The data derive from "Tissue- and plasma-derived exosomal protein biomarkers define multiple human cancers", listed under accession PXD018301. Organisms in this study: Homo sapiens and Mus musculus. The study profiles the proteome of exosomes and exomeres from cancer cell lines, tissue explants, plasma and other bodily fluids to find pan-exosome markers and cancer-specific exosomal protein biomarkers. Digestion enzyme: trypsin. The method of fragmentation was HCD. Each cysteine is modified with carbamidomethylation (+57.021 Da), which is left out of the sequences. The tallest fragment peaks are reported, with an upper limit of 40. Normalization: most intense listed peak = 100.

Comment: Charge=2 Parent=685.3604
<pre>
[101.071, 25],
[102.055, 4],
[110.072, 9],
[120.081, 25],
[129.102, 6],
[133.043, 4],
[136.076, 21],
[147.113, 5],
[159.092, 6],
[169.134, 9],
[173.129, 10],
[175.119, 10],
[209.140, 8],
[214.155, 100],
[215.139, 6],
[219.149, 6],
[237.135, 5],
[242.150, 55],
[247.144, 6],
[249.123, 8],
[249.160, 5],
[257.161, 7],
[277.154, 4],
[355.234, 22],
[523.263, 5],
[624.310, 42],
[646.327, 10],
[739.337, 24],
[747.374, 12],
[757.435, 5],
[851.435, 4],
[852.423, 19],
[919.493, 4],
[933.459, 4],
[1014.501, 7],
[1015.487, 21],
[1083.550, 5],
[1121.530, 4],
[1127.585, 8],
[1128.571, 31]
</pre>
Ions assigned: y1 +K at 147.113, b2 +HV at 237.135, b7 at 747.374, y1-H2O at 129.102, y2-NH3 at 277.154, a2 at 209.140, Imm-Q at 101.071, Imm-E at 102.055, Imm-H at 110.072, Imm-F at 120.081
Proposed sequence: HVN[Deamidated]PVQALSEFK
Match confidence: 30%
Also possible: none
Precursor neutral mass: 1368.706 Da